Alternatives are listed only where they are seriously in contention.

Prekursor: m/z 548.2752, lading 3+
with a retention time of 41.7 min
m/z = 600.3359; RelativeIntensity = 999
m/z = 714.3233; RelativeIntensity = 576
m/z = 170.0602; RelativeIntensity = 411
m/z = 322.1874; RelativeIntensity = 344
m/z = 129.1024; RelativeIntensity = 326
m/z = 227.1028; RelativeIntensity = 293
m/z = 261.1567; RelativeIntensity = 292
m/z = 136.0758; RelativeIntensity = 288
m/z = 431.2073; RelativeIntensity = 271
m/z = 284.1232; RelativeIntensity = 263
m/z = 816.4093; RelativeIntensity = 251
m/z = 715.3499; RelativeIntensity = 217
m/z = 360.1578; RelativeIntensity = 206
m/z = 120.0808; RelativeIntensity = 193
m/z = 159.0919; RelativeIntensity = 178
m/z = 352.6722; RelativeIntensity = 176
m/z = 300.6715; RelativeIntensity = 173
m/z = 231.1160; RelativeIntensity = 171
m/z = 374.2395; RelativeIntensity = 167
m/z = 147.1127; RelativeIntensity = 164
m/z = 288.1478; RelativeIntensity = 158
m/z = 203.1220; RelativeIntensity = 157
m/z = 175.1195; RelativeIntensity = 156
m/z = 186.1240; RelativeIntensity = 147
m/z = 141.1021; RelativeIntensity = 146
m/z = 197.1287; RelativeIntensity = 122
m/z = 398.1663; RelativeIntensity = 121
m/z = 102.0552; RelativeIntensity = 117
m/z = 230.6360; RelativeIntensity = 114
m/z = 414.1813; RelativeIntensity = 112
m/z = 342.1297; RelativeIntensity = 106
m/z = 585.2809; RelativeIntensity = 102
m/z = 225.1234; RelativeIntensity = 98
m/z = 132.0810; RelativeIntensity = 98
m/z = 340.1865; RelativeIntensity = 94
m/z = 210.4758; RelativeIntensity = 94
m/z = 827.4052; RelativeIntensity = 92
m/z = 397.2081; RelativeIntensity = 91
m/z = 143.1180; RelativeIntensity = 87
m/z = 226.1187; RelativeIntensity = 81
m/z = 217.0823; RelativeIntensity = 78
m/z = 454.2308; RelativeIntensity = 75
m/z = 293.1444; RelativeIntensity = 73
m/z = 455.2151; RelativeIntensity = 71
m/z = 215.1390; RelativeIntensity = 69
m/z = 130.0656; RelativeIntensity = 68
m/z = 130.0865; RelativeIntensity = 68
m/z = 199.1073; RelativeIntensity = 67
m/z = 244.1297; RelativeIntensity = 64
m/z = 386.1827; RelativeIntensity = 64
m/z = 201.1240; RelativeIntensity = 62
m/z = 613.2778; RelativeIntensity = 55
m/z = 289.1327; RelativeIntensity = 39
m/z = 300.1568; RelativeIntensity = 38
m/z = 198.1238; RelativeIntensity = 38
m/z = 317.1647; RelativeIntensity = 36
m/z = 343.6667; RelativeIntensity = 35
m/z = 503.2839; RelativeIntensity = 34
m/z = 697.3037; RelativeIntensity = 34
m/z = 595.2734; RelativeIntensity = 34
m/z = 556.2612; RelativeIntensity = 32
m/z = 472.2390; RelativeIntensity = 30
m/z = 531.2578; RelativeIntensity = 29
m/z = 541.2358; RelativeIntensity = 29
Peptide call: (cam)-KMNPGELTDPEINK (prob. 70%) / K(cam)MNPGELTDPEINK (prob. 20%)
Observed mass: 1641.804 Da
Peaks accounted for (first sequence): 600.3359 -> y5, 714.3233 -> b6, 129.1024 -> y1-H2O, 227.1028 -> internal PE, 261.1567 -> y2, 431.2073 -> b3, 284.1232 -> internal PGE, 816.4093 -> y7, 300.6715 -> y5++, 374.2395 -> y3, 147.1127 -> y1, 186.1240 -> b1, 197.1287 -> internal LT-H2O, 398.1663 -> internal NPGE, 102.0552 -> immonium E, 414.1813 -> b3-NH3, 342.1297 -> internal DPE, 585.2809 -> b5, 340.1865 -> internal PEI, 827.4052 -> b7, 397.2081 -> internal PGEL, 217.0823 -> internal TD, 454.2308 -> internal PEIN, 293.1444 -> b5++, 455.2151 -> internal DPEI, 215.1390 -> internal LT, 130.0865 -> y1-NH3, 199.1073 -> internal PE-CO, 244.1297 -> y2-NH3, 300.1568 -> internal GEL, 317.1647 -> b2, 503.2839 -> y4, 697.3037 -> b6-NH3

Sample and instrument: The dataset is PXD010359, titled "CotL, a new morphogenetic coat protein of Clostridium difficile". The origin of the sample is Clostridioides difficile 630. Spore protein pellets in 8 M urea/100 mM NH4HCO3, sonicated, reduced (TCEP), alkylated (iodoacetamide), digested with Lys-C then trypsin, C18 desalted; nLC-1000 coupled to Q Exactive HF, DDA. Sample details: strain: 630; material: spores; extract: total spore proteins, urea 8 M. enzyme=trypsin. The instrument in this experiment was Q Exactive HF; ions were fragmented by HCD.